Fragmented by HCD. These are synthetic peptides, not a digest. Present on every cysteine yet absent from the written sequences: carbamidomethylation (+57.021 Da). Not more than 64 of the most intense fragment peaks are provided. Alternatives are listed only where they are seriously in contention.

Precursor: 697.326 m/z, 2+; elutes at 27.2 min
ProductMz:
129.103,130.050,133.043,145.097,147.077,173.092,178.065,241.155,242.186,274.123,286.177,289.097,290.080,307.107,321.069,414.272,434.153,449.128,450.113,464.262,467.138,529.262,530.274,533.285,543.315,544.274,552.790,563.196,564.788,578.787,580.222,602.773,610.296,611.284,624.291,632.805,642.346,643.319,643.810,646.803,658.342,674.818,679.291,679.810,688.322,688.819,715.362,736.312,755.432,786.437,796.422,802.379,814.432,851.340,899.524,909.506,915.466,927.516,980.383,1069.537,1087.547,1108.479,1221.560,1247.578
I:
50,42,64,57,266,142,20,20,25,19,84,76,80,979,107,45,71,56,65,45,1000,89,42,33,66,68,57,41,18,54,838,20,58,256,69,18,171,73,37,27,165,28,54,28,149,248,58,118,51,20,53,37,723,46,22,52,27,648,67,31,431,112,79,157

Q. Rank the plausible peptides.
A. {"TALKEDGVLCCQ": "99%"}

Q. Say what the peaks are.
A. y1 = 147.08 | y2 = 307.11 | y3 = 467.14 | y4 = 580.22 | y5 = 679.29 | y6 = 736.31 | y7 = 851.34 | y8 = 980.38 | y9 = 1108.48 | y10 = 1221.56 | y10^2+ = 611.28 | y11^2+ = 646.80 | b2 = 173.09 | b3 = 286.18 | b4 = 414.27 | b5 = 543.32 | b6 = 658.34 | b7 = 715.36 | b8 = 814.43 | b9 = 927.52 | b9^2+ = 464.26 | b10 = 1087.55 | b10^2+ = 544.27 | b11 = 1247.58 | b11^2+ = 624.29 | y1-NH3 = 130.05 | y2-H2O = 289.10 | y2-NH3 = 290.08 | y3-H2O = 449.13 | y3-NH3 = 450.11 | y4-NH3 = 563.20 | y10-NH3^2+ = 602.77 | b8-H2O = 796.42 | b9-H2O = 909.51 | b10-H2O = 1069.54 | a2 = 145.10 | a8 = 786.44 | a9 = 899.52 | p-H2O^2+ = 688.32 | p-NH3^2+ = 688.82 | internal LK = 242.19 | internal LC = 274.12 | internal CC = 321.07 | internal LCC = 434.15 | imm. C(cam) = 133.04

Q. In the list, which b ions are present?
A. b2, b3, b4, b5, b6, b7, b8, b9, b10 and b11.

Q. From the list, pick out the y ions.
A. y1, y2, y3, y4, y5, y6, y7, y8, y9, y10 and y11.